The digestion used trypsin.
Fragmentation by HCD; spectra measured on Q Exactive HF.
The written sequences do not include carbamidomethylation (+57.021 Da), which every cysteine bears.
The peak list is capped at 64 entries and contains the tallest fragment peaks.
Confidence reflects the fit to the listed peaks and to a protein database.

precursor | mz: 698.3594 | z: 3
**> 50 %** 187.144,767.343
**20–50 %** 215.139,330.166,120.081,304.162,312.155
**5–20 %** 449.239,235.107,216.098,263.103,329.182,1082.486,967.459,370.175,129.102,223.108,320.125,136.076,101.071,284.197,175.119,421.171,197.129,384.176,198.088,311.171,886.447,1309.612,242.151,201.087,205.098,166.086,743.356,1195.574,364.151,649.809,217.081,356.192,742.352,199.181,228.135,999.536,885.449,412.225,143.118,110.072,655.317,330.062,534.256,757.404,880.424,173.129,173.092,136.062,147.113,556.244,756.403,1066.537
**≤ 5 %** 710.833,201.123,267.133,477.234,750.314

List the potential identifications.
TINTLLQNLDSIPNHDER
ID confidence: confident
Competing matches: none close

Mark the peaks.
y1	175.119
y2	304.162
y4	556.244
y6	767.343
y6^2+	384.176
y7	880.424
y8	967.459
y9	1082.486
y10	1195.574
y11	1309.612
y11^2+	655.317
b2	215.139
b3	329.182
y6-NH3	750.314
y12-NH3^2+	710.833
b2-H2O	197.129
b3-H2O	311.171
b3-NH3	312.155
b16-H2O^2+	886.447
a2	187.144
int. SI-CO	173.129
int. NT-H2O	198.088
int. SI	201.123
int. NT	216.098
int. IN	228.135
int. LQ	242.151
int. LQN	356.192
imm Q	101.071
imm H	110.072

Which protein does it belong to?
Protein transport protein SEC24 (SEC24, P40482), residues 325 to 342.

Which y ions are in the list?
y1, y2, y4, y6, y7, y8, y9, y10 and y11.

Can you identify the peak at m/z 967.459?
The ion observed at m/z 967.459 is y8. It represents the last 8 residues (SIPNHDER), charge 1+.

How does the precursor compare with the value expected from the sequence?
Referenced to the computed m/z of 698.3589, the error is +0.7 ppm.